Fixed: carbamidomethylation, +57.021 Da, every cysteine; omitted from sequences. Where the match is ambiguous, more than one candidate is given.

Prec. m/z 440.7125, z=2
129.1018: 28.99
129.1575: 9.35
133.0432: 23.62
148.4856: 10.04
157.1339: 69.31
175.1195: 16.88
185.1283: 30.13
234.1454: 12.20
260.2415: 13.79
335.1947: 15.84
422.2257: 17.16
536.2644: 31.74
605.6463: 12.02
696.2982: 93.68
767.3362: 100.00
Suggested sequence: LACNSTSK - 99%
Formula: C34H61N11O14S; Calculated monoisotopic mass: 879.4120 Da; Bond coverage: 6 of 7; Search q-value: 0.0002; Order not fixed by the main ion series: S7-K8
Fragment ions: [(129.10, "y1-H2O"), (133.04, "Imm-C(cam)"), (157.13, "a2"), (185.13, "b2"), (234.15, "y2"), (335.19, "y3"), (422.23, "y4"), (536.26, "y5"), (696.30, "y6"), (767.34, "y7")]

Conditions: Cleavage enzyme: trypsin. The mass spectrometer used was Q Exactive, with HCD as the fragmentation method.